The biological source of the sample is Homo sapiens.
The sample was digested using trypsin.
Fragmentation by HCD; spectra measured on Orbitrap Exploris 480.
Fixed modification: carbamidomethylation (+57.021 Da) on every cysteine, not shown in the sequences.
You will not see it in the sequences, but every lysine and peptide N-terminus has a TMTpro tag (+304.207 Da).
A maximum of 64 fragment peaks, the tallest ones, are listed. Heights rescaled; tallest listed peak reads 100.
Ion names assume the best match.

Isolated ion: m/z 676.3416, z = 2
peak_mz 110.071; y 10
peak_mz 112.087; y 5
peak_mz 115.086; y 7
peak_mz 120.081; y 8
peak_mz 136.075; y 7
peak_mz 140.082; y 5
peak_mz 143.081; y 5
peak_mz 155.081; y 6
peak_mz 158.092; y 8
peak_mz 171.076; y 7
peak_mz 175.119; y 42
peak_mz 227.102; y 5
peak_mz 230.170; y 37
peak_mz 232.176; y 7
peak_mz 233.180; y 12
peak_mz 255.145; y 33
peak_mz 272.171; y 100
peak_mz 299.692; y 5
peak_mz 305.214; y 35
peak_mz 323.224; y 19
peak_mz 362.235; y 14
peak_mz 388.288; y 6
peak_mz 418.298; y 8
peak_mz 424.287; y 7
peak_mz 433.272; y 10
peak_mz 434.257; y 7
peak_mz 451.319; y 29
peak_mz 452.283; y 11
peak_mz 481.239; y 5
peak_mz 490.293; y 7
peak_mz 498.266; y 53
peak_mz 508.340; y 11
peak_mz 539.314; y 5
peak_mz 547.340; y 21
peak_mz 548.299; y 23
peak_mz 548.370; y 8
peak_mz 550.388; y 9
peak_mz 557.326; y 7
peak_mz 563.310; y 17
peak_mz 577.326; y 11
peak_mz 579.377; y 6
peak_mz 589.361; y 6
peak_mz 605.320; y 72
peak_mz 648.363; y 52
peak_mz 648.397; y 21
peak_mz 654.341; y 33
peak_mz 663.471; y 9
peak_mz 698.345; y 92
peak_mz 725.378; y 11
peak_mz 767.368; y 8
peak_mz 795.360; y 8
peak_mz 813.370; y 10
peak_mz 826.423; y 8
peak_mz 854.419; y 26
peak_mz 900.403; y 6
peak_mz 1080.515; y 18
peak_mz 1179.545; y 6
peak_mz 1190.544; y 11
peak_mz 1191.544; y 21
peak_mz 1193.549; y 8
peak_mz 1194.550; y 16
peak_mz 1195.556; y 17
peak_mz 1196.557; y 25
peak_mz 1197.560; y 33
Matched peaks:
175.12	y1
272.17	y2
498.27	y4
698.35	y6
813.37	y7
900.40	y8
452.28	b1
539.31	b2
654.34	b3
725.38	b4
854.42	b5
1080.52	b7
158.09	y1-NH3
255.15	y2-NH3
481.24	y4-NH3
795.36	y7-H2O
424.29	a1
826.42	a5
227.10	EP internal
112.09	imm(R-NH3)
120.08	imm(F)
305.21	intact tag
Peptide call: FSN(deam)AEPEPR
Probability correct: 99%
Close rivals: none close
Modifications: deamidation on N3
Precursor mass error: -4.0 ppm
Explained intensity: 46%
Cleavages seen: 7 of 8
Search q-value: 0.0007
Species: Homo sapiens